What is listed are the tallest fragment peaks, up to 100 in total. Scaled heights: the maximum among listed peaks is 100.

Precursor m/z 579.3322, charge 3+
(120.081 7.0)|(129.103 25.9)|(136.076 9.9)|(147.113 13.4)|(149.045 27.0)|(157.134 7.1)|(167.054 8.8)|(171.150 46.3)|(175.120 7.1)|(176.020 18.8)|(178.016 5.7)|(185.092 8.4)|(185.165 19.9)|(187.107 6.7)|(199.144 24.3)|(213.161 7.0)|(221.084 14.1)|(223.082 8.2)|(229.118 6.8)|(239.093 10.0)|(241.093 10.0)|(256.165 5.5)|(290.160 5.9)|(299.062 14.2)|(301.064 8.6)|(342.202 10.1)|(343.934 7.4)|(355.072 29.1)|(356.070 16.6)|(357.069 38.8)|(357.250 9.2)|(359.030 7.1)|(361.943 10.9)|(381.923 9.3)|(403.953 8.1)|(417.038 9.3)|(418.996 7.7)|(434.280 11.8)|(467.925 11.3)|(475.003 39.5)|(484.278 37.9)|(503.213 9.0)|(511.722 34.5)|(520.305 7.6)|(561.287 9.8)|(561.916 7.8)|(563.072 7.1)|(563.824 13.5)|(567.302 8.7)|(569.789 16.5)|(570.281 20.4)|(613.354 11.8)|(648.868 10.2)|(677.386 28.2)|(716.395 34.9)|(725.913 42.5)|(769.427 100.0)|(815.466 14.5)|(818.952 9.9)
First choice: VVSPGAVSGDRPLALAAR (99%)
Modifications: none | Chemical formula: C75H130N24O23 | Monoisotopic mass: 1734.9741 Da | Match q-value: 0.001 | Precursor neutral mass: 1734.975 Da | Residues whose order the peaks leave open: G9-D10, R11-A17
Peak assignments:
  175.120 y1
  434.280 y8 2+
  520.305 y10 2+
  563.824 y11 2+
  613.354 y12 2+
  648.868 y13 2+
  677.386 y14 2+
  725.913 y15 2+
  484.278 y15 3+
  769.427 y16 2+
  818.952 y17 2+
  199.144 b2
  171.150 a2
  256.165 internal-ALA

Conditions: Digestion enzyme: trypsin. Setup: LTQ Orbitrap Elite, HCD.